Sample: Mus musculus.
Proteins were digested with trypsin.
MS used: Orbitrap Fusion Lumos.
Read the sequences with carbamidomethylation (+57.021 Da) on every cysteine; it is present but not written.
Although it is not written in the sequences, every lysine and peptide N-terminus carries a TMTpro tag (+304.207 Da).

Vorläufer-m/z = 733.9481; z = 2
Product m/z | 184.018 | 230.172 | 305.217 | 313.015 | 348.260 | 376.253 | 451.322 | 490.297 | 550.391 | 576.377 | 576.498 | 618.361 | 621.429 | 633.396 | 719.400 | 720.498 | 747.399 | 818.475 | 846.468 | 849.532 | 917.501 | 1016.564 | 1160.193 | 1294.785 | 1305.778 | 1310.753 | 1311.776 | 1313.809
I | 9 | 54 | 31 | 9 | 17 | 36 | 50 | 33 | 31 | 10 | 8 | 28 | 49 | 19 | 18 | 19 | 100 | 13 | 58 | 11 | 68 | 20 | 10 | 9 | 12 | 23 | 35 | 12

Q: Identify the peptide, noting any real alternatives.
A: ANQEVAVK
Est. probability: 99%
Competing matches: none

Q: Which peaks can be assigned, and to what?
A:
451.322	y1
550.391	y2
621.429	y3
720.498	y4
376.253	b1
490.297	b2
618.361	b3
747.399	b4
846.468	b5
917.501	b6
348.260	a1
719.400	a4
818.475	a5
305.217	whole tag

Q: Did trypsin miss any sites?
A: No site was missed.

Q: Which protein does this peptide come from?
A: Serine/threonine-protein kinase PRP4 homolog (Prp4k, Q61136), residues 710 to 717; number of other genes with the same peptide: 2.

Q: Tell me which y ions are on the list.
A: y1, y2, y3 and y4.